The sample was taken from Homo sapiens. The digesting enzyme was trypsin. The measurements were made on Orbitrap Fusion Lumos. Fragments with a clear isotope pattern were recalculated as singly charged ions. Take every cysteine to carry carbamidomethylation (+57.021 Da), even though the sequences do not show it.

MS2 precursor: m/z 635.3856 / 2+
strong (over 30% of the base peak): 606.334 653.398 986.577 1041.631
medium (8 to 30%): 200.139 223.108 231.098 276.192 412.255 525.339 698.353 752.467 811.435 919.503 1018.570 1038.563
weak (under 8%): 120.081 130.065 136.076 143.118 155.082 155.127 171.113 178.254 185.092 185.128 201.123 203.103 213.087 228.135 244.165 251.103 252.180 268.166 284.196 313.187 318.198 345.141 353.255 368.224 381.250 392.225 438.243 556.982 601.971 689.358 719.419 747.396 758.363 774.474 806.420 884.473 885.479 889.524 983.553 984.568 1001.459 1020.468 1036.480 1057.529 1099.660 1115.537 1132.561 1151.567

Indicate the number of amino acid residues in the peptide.
13 residues in total.

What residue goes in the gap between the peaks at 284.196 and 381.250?
The match is proline (P): gap 97.054, residue mass 97.053.

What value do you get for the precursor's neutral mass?
It comes to 1268.757 Da, via (m/z − 1.00728) × 2.

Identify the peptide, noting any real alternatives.
GLLPGLLPAPADK(+8)
Reliability: near certain

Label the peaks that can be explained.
{"155.127": "y1+", "438.243": "y4+", "606.334": "y6+", "719.419": "y7+", "889.524": "y9+", "986.577": "y10+", "1099.660": "y11+", "171.113": "b2+", "284.196": "b3+", "381.250": "b4+", "143.118": "a2+", "353.255": "a4+", "268.166": "internal-LPG"}

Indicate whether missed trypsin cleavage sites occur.
Missed sites: 0.